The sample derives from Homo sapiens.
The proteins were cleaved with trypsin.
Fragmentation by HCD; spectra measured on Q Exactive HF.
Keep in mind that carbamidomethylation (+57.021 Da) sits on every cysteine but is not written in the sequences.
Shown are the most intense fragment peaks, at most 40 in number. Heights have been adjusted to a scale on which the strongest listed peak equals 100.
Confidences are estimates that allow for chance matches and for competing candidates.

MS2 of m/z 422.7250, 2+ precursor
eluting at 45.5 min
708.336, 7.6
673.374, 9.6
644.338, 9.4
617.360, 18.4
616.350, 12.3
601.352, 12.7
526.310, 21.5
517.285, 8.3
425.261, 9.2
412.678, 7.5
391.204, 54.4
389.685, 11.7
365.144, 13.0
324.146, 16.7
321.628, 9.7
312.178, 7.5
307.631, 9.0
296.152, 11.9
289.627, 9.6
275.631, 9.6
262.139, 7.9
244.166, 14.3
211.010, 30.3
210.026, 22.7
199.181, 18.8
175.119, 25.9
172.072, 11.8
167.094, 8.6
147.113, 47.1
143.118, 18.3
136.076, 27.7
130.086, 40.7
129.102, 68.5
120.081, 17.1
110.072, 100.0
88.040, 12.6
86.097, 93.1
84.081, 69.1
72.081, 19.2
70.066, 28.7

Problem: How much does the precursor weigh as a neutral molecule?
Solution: Result 843.435 Da; calc: (m/z − 1.00728) × 2.

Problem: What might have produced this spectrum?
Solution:
- NGFTLHR, probability 0.99

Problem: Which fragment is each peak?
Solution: {"110.072": "H immonium", "86.097": "L/I immonium", "175.119": "y1", "526.310": "y4", "120.081": "F immonium", "172.072": "b2", "673.374": "y5", "425.261": "y3", "312.178": "y2"}

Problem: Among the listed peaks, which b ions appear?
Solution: b2.

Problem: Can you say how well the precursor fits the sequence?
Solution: Compared with the calculated m/z (422.7248), the error amounts to +0.4 ppm.